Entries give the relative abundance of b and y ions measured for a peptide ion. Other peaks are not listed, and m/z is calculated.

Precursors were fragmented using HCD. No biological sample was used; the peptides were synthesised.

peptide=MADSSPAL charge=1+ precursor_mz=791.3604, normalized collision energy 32
mz: 660.266 | rel: 2 | ion: b7+; mz: 589.229 | rel: 1 | ion: b6+; mz: 492.176 | rel: 5 | ion: b5+; mz: 405.144 | rel: 4 | ion: b4+; mz: 387.224 | rel: 11 | ion: y4+; mz: 318.112 | rel: 16 | ion: b3+;
mz: 300.192 | rel: 100 | ion: y3+; mz: 203.139 | rel: 7 | ion: y2+; mz: 203.085 | rel: 9 | ion: b2+; mz: 132.102 | rel: 1 | ion: y1+

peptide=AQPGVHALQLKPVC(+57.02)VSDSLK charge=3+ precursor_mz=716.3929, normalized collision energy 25
mz: 1143.663 | rel: 11 | ion: b11+; mz: 1015.568 | rel: 35 | ion: b10+; mz: 1004.508 | rel: 100 | ion: y9+; mz: 974.538 | rel: 65 | ion: y18++; mz: 926.011 | rel: 15 | ion: y17++; mz: 907.455 | rel: 11 | ion: y8+;
mz: 902.484 | rel: 26 | ion: b9+; mz: 900.975 | rel: 16 | ion: b17++; mz: 847.967 | rel: 51 | ion: y15++; mz: 779.437 | rel: 16 | ion: y14++; mz: 670.396 | rel: 6 | ion: b13++; mz: 661.342 | rel: 8 | ion: b7+;
mz: 590.305 | rel: 15 | ion: b6+; mz: 572.335 | rel: 18 | ion: b11++; mz: 566.805 | rel: 8 | ion: y10++; mz: 549.288 | rel: 5 | ion: y5+; mz: 508.288 | rel: 9 | ion: b10++; mz: 502.758 | rel: 61 | ion: y9++;
mz: 453.246 | rel: 14 | ion: b5+; mz: 451.746 | rel: 12 | ion: b9++; mz: 354.177 | rel: 5 | ion: b4+; mz: 347.229 | rel: 18 | ion: y3+; mz: 260.197 | rel: 6 | ion: y2+; mz: 200.103 | rel: 28 | ion: b2+;
mz: 147.113 | rel: 27 | ion: y1+

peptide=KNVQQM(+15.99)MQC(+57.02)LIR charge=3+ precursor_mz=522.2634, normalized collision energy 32
mz: 1095.511 | rel: 1 | ion: y8+; mz: 1004.465 | rel: 2 | ion: b8+; mz: 967.452 | rel: 5 | ion: y7+; mz: 876.407 | rel: 5 | ion: b7+; mz: 820.417 | rel: 38 | ion: y6+; mz: 745.366 | rel: 18 | ion: b6+;
mz: 689.376 | rel: 70 | ion: y5+; mz: 612.288 | rel: 1 | ion: y9++; mz: 598.331 | rel: 36 | ion: b5+; mz: 582.752 | rel: 1 | ion: b9++; mz: 561.318 | rel: 100 | ion: y4+; mz: 548.259 | rel: 2 | ion: y8++;
mz: 502.736 | rel: 1 | ion: b8++; mz: 484.230 | rel: 6 | ion: y7++; mz: 470.272 | rel: 16 | ion: b4+; mz: 438.707 | rel: 2 | ion: b7++; mz: 410.712 | rel: 1 | ion: y6++; mz: 401.287 | rel: 25 | ion: y3+;
mz: 373.187 | rel: 31 | ion: b6++; mz: 345.192 | rel: 2 | ion: y5++; mz: 342.214 | rel: 13 | ion: b3+; mz: 299.669 | rel: 19 | ion: b5++; mz: 288.203 | rel: 21 | ion: y2+; mz: 281.163 | rel: 3 | ion: y4++;
mz: 243.145 | rel: 5 | ion: b2+; mz: 235.640 | rel: 6 | ion: b4++; mz: 175.119 | rel: 38 | ion: y1+

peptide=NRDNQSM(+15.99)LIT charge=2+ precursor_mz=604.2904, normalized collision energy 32
mz: 1088.515 | rel: 4 | ion: b9+; mz: 975.431 | rel: 100 | ion: b8+; mz: 862.347 | rel: 89 | ion: b7+; mz: 715.312 | rel: 14 | ion: b6+; mz: 628.280 | rel: 21 | ion: b5+; mz: 500.221 | rel: 5 | ion: b4+;
mz: 488.219 | rel: 12 | ion: b8++; mz: 431.677 | rel: 29 | ion: b7++; mz: 386.178 | rel: 3 | ion: b3+; mz: 358.160 | rel: 7 | ion: b6++; mz: 346.234 | rel: 1 | ion: y3+; mz: 314.644 | rel: 4 | ion: b5++;
mz: 271.151 | rel: 3 | ion: b2+; mz: 233.150 | rel: 14 | ion: y2+; mz: 120.066 | rel: 5 | ion: y1+

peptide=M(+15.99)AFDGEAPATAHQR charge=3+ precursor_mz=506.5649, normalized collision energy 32
mz: 1152.539 | rel: 3 | ion: y11+; mz: 1037.512 | rel: 5 | ion: y10+; mz: 980.491 | rel: 2 | ion: y9+; mz: 851.448 | rel: 18 | ion: y8+; mz: 780.411 | rel: 100 | ion: y7+; mz: 738.276 | rel: 6 | ion: b7+;
mz: 685.826 | rel: 3 | ion: y13++; mz: 683.358 | rel: 32 | ion: y6+; mz: 667.239 | rel: 6 | ion: b6+; mz: 650.307 | rel: 9 | ion: y12++; mz: 612.321 | rel: 41 | ion: y5+; mz: 576.773 | rel: 12 | ion: y11++;
mz: 538.197 | rel: 2 | ion: b5+; mz: 519.260 | rel: 16 | ion: y10++; mz: 511.274 | rel: 24 | ion: y4+; mz: 490.749 | rel: 2 | ion: y9++; mz: 481.175 | rel: 3 | ion: b4+; mz: 440.236 | rel: 22 | ion: y3+;
mz: 426.228 | rel: 27 | ion: y8++; mz: 390.709 | rel: 77 | ion: y7++; mz: 366.148 | rel: 19 | ion: b3+; mz: 342.183 | rel: 5 | ion: y6++; mz: 306.664 | rel: 8 | ion: y5++; mz: 303.178 | rel: 10 | ion: y2+;
mz: 256.140 | rel: 2 | ion: y4++; mz: 220.622 | rel: 4 | ion: y3++; mz: 219.080 | rel: 29 | ion: b2+; mz: 175.119 | rel: 10 | ion: y1+

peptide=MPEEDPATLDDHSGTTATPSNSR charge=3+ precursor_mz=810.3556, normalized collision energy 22
mz: 1149.510 | rel: 29 | ion: y22++; mz: 1100.983 | rel: 32 | ion: y21++; mz: 1099.461 | rel: 12 | ion: b10+; mz: 1078.512 | rel: 17 | ion: y11+; mz: 1036.462 | rel: 27 | ion: y20++; mz: 991.480 | rel: 17 | ion: y10+;
mz: 971.940 | rel: 31 | ion: y19++; mz: 935.394 | rel: 15 | ion: b18++; mz: 934.459 | rel: 4 | ion: y9+; mz: 914.427 | rel: 100 | ion: y18++; mz: 884.870 | rel: 8 | ion: b17++; mz: 865.901 | rel: 4 | ion: y17++;
mz: 849.352 | rel: 5 | ion: b16++; mz: 833.411 | rel: 15 | ion: y8+; mz: 830.382 | rel: 10 | ion: y16++; mz: 798.828 | rel: 12 | ion: b15++; mz: 779.858 | rel: 8 | ion: y15++; mz: 770.303 | rel: 5 | ion: b7+;
mz: 748.304 | rel: 7 | ion: b14++; mz: 732.363 | rel: 17 | ion: y7+; mz: 723.316 | rel: 10 | ion: y14++; mz: 719.793 | rel: 24 | ion: b13++; mz: 676.277 | rel: 18 | ion: b12++; mz: 665.803 | rel: 24 | ion: y13++;
mz: 661.326 | rel: 16 | ion: y6+; mz: 608.289 | rel: 17 | ion: y12++; mz: 602.213 | rel: 58 | ion: b5+; mz: 560.279 | rel: 31 | ion: y5+; mz: 487.186 | rel: 19 | ion: b4+; mz: 358.143 | rel: 20 | ion: b3+;
mz: 229.101 | rel: 10 | ion: b2+; mz: 175.119 | rel: 3 | ion: y1+

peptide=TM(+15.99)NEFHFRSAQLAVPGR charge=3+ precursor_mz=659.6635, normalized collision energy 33
mz: 938.468 | rel: 3 | ion: y16++; mz: 898.510 | rel: 12 | ion: y9+; mz: 873.425 | rel: 1 | ion: b15++; mz: 864.950 | rel: 100 | ion: y15++; mz: 807.929 | rel: 35 | ion: y14++; mz: 776.303 | rel: 2 | ion: b6+;
mz: 775.364 | rel: 3 | ion: b13++; mz: 743.407 | rel: 81 | ion: y13++; mz: 740.441 | rel: 11 | ion: y7+; mz: 739.846 | rel: 4 | ion: b12++; mz: 683.304 | rel: 10 | ion: b11++; mz: 669.873 | rel: 68 | ion: y12++;
mz: 619.275 | rel: 3 | ion: b10++; mz: 612.383 | rel: 24 | ion: y6+; mz: 601.344 | rel: 52 | ion: y11++; mz: 583.756 | rel: 2 | ion: b9++; mz: 540.240 | rel: 4 | ion: b8++; mz: 527.809 | rel: 17 | ion: y10++;
mz: 499.299 | rel: 36 | ion: y5+; mz: 492.176 | rel: 8 | ion: b4+; mz: 428.262 | rel: 16 | ion: y4+; mz: 363.133 | rel: 8 | ion: b3+; mz: 329.193 | rel: 41 | ion: y3+; mz: 249.090 | rel: 27 | ion: b2+;
mz: 232.140 | rel: 2 | ion: y2+; mz: 175.119 | rel: 19 | ion: y1+; mz: 165.100 | rel: 1 | ion: y3++

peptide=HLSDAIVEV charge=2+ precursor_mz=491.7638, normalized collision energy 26
mz: 865.441 | rel: 29 | ion: b8+; mz: 736.399 | rel: 57 | ion: b7+; mz: 637.330 | rel: 100 | ion: b6+; mz: 524.246 | rel: 24 | ion: b5+; mz: 453.209 | rel: 5 | ion: b4+; mz: 368.703 | rel: 10 | ion: b7++;
mz: 346.197 | rel: 5 | ion: y3+; mz: 319.169 | rel: 5 | ion: b6++; mz: 251.150 | rel: 8 | ion: b2+; mz: 247.129 | rel: 11 | ion: y2+; mz: 118.086 | rel: 25 | ion: y1+